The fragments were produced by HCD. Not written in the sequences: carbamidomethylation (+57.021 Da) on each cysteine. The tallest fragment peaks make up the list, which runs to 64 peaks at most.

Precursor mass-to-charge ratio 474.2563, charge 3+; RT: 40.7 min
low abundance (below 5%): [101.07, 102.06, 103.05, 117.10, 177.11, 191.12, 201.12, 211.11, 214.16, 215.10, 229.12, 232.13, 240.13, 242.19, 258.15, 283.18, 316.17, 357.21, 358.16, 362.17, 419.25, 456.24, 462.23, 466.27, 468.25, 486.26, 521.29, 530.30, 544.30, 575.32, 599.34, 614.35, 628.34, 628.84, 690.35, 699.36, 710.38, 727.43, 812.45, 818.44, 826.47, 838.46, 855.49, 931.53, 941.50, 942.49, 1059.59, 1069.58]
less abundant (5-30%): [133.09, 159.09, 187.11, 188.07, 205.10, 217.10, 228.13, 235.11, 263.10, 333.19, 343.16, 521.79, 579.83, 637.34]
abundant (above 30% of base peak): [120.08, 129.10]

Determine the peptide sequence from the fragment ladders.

Since the precursor at m/z 474.2563 has charge 3+, its neutral mass is 1419.747 Da.

y series, C-terminal residue first, counted from water plus a proton (19.018):
y1 205.10: +186.08 = W
y2 333.19: +128.09 = K
y3 462.23: +129.04 = E
y4 575.32: +113.09 = L/I
y5 690.35: +115.03 = D
y6 818.44: +128.09 = K
y7 931.53: +113.09 = L/I
y8 1059.59: +128.06 = Q
Intact peptide (MH+) less the final y ion: 361.16 = a stretch of undetermined residues

In the b series, reading runs from the N-terminus and begins at a proton (1.007):
b2 263.10: +262.09 = a gap, perhaps D + F, or M + M
b3 362.17: +99.07 = V

Result: (262.09 Da)VQLKDLEKW, incomplete where a mass is shown. Each L may be isoleucine.

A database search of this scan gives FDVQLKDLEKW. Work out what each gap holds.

Gap 262.09 -> FD (262.095)
Peptide mass: 1419.740 Da (calculated).

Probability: 0.99
Matched peaks:
ion	m/z
imm Q	101.07
imm E	102.06
imm F	120.08
imm W	159.09
int. DV-CO	187.11
int. DL-CO	201.12
y1	205.10
int. DV	215.10
int. VQ	228.13
int. DL	229.12
a2	235.11
int. EK-H2O	240.13
int. LK	242.19
int. EK	258.15
b2	263.10
y2-NH3	316.17
y2	333.19
int. DVQ	343.16
int. LKD	357.21
int. DLE	358.16
b3	362.17
int. DVQL	456.24
y3	462.23
y7 2+	466.27
prec-H2O 3+	468.25
int. KDLE	486.26
y8-H2O 2+	521.29
y8-NH3 2+	521.79
y8 2+	530.30
y4	575.32
y9 2+	579.83
y10-H2O 2+	628.34
y10-NH3 2+	628.84
y10 2+	637.34
y5	690.35
y6	818.44
y7	931.53
b8-NH3	942.49
y8	1059.59